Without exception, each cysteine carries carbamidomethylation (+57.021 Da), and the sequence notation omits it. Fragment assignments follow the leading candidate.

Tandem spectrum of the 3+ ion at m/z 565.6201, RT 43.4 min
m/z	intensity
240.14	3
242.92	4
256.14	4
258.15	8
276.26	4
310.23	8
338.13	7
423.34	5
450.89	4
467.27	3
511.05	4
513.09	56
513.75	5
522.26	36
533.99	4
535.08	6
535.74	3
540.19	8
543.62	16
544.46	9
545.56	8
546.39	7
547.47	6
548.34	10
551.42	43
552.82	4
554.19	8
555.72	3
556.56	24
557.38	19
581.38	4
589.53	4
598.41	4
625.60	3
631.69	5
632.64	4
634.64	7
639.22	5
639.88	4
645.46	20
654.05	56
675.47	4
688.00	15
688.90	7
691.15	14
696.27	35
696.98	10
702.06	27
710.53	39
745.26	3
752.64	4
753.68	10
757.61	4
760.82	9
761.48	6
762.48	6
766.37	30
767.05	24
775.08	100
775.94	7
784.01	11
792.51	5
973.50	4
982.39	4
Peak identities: [(276.26, "y2"), (675.47, "y6"), (691.15, "y12^2"), (513.09, "y13^3"), (467.27, "b7^2"), (654.05, "b11^2"), (710.53, "b12^2"), (775.08, "b13^2"), (258.15, "y2-18"), (766.37, "b13-17^2 or b13-18^2")]
Top candidate: (+43.01)-DRLEGYRSASQIEK
Certainty: medium, 80%
Not ruled out: another sequence or form (very low, 20%)

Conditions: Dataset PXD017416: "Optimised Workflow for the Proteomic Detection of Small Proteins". Sample organism: Bacillus subtilis subsp. subtilis str. 168. Recorded for this sample: strain: 168 trp+; material: cells; extract: Lys-C digest; method: LTQ Orbitrap Elite, CID. Peptides were fragmented with CID. Fragment masses are of low resolution, good to about 0.5 m/z.